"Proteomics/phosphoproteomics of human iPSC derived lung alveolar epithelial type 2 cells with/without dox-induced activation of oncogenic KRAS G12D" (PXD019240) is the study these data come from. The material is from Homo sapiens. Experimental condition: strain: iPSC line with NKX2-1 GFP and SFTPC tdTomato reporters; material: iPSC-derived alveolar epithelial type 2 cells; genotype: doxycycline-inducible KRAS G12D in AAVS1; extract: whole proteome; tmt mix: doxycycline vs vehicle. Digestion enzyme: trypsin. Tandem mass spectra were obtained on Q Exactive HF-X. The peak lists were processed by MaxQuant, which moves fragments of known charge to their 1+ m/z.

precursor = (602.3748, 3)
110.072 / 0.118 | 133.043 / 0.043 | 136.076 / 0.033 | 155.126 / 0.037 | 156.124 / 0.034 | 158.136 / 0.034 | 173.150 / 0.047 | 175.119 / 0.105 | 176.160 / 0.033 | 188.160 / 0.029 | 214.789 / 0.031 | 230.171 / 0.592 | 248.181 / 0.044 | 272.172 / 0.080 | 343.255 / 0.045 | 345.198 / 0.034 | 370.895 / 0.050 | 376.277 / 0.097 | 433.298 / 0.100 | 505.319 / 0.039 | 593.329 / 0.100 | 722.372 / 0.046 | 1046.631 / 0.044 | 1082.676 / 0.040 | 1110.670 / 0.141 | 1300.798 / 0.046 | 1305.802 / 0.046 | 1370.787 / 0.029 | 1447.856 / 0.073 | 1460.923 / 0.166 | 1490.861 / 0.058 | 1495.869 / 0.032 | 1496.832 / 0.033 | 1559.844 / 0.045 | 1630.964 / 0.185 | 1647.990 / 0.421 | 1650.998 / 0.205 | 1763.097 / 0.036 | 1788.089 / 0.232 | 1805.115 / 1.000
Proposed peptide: (+229.16)-DK(+229.16)TLLRDEK(+229.16) (90%)
Modified residues: a TMT 6/10/11-plex tag on the N-terminus, a TMT 6/10/11-plex tag on K2 and a TMT 6/10/11-plex tag on K9 | Calculated monoisotopic mass: 1804.1027 Da | Precursor error: -0.1 ppm | Explained intensity: 43% | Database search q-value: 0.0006 | Protein's organism: Homo sapiens | Measured neutral mass: 1804.103 Da | Order not shown by the fragments: K2-D7
Assigned peaks: tag ion = 230.171 | b1 = 345.198 | y1 = 376.277 | y2 = 505.319 | b7 = 1300.798 | y8 = 1460.923 | prec = 1805.115